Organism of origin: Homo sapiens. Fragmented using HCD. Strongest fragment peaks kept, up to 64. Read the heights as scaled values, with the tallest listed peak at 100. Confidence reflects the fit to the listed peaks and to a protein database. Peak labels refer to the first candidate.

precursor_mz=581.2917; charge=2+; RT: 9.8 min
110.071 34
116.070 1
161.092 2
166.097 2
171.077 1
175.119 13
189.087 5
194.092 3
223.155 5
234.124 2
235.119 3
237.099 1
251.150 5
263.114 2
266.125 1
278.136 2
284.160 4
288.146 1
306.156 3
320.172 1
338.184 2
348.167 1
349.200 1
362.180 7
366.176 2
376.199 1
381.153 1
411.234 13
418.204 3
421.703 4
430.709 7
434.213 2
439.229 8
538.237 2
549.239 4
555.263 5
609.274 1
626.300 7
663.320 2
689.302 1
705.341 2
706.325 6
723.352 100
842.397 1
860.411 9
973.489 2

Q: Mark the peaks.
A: 723.35 is y6; 110.07 is immonium H; 175.12 is y1; 411.23 is a4; 860.41 is y7; 439.23 is b4; 362.18 is y6(2+); 626.30 is y5; 430.71 is y7(2+); 706.33 is y6-17; 223.16 is internal LH-28; 251.15 is internal LH; 555.26 is y4; 189.09 is b2; 421.70 is y7-18(2+); 284.16 is b3-18; 549.24 is internal PAHQD; 235.12 is internal HP; 418.20 is y3; 306.16 is internal HPA; 705.34 is y6-18; 538.24 is y4-17; 161.09 is a2; 973.49 is y8; 434.21 is internal PAHQ; 338.18 is internal SLH; 266.13 is internal HQ; 320.17 is internal SLH-18; 609.27 is y5-17; 381.15 is internal HQD; 171.08 is b2-18; 842.40 is y7-18

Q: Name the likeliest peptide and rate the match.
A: TSLHPAHQDR
Chance of being right: 99%

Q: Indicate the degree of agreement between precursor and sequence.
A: The m/z should be 581.2916 in theory, so the error is +0.2 ppm.

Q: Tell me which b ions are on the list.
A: b2 and b4.

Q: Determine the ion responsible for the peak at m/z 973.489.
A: The ion observed at m/z 973.489 is y8. It represents the last 8 residues (LHPAHQDR), charge 1+.

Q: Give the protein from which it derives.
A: Semenogelin-2 (SEMG2, Q02383), residues 236 to 245.